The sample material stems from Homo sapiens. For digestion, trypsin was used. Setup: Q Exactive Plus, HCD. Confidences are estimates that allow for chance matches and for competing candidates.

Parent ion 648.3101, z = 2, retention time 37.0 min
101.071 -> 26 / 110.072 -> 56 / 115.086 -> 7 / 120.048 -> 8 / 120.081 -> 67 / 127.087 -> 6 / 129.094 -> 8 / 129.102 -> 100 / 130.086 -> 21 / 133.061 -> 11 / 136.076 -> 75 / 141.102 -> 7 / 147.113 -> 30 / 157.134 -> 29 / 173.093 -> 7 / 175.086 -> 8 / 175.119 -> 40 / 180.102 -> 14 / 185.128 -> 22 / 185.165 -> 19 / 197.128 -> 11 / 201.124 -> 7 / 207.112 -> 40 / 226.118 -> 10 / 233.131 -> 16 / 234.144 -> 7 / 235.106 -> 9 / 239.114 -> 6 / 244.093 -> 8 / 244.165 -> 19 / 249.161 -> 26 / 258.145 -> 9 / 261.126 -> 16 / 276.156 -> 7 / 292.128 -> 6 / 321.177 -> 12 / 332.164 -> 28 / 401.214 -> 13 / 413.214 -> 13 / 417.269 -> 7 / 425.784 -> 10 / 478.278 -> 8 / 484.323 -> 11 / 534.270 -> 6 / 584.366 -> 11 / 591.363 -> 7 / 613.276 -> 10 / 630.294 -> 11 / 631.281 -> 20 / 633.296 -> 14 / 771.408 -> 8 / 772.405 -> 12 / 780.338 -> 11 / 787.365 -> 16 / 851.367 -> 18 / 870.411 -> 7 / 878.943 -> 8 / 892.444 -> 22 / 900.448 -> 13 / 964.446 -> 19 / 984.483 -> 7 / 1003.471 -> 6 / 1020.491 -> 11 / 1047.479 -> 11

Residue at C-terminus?
K, that is, lysine.

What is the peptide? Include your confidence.
ALM[Oxidation]LAM[Oxidation]GYHEK
Confidence: 99%
Close rivals: n/a

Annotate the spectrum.
y1-H2O 129.102, imm(Y) 136.076, imm(H) 110.072, y1 147.113, a2 157.134, b3 332.164, b2 185.128, y1-NH3 130.086, y7 851.367, y5 633.296, y3 413.214, y6 780.338, y2-H2O 258.145, y2 276.156